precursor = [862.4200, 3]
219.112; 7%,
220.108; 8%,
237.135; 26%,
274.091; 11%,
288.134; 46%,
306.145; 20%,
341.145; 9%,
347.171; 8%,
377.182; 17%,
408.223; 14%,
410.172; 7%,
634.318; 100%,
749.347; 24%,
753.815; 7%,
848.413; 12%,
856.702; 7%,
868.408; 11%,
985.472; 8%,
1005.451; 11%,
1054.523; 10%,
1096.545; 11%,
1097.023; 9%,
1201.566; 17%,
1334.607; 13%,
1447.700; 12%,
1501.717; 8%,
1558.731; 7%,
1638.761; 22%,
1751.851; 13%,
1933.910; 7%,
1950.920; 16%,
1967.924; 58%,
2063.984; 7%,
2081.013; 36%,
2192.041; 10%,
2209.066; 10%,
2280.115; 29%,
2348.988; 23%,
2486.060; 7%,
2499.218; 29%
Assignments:
219.112: int FA
237.135: int HV
288.134: b3-H2O+
306.145: b3+
341.145: int PEN
347.171: int FAQ
377.182: b4+
408.223: y3+
634.318: y5+
749.347: y6+
848.413: y7+
985.472: y8+
1501.717: y12+
1638.761: y13+
1751.851: y14+
1933.910: b17-H2O+
1967.924: y16+
2063.984: y17-NH3+
2081.013: y17+
2192.041: y18-NH3+
2209.066: y18+
2280.115: y19+
Likeliest peptide: GTFAQLSELHC(+57.02)DKLHVDPENFK
Confidence in the match: very high
PTMs: carbamidomethylation on C11
Precursor mass error: +0.1 ppm
Explained intensity: 70%
Measured neutral mass: 2584.238 Da
Residues the ladder does not order: G1-F3, S7-E8, C11-L14, P18-E19, N20-K22

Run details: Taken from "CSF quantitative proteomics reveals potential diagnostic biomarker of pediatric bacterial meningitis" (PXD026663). Organism: Homo sapiens. Recorded for this sample: material: cerebrospinal fluid. Proteolytic enzyme: trypsin. The measurements were made on Q Exactive. These are deconvoluted peaks, so an ion of higher charge, the precursor included, can appear at its 1+ m/z.